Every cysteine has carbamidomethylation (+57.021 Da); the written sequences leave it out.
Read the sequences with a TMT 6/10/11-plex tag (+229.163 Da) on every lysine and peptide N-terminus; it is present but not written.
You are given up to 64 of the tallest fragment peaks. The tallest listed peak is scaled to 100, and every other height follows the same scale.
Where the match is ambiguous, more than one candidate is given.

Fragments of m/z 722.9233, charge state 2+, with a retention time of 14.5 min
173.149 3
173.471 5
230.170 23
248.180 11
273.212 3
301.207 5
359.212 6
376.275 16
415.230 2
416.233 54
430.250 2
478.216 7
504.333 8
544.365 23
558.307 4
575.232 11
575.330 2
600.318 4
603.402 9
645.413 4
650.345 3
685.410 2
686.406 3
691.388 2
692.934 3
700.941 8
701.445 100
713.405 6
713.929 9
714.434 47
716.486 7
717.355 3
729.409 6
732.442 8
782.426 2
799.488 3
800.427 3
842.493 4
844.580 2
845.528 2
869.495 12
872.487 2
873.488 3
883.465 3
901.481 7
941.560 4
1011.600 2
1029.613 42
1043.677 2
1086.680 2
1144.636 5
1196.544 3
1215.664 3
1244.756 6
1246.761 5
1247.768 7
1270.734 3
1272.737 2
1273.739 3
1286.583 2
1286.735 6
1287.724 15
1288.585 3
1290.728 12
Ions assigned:
* 376.275 = y1
* 544.365 = y3
* 645.413 = y4
* 732.442 = y5
* 845.528 = y6
* 1029.613 = y8
* 1144.636 = y9
* 301.207 = b1
* 416.233 = b2
* 600.318 = b4
* 713.405 = b5
* 800.427 = b6
* 901.481 = b7
* 714.434 = y5-H2O
* 1011.600 = y8-H2O
* 782.426 = b6-H2O
* 883.465 = b7-H2O
* 273.212 = a1
* 685.410 = a5
* 873.488 = a7
* 230.170 = whole tag
Leading candidate: ADPSLSTPAK
Reliability: high
Mods: only the fixed ones | Calculated monoisotopic mass: 1443.8339 Da | Error: -1.3 ppm | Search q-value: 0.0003

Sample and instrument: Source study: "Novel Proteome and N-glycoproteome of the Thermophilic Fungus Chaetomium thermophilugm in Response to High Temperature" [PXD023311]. Sample: Thermochaetoides thermophila. Conditions of this sample: strain: CGMCC 3.17990; material: mycelium; medium: CCM medium; time: 3 days growth; temperature: 30, 50 and 55 °C mixed in one TMT set; fraction: 1. Protease for the digest: trypsin. Note that the data were acquired on Q Exactive Plus with HCD fragmentation.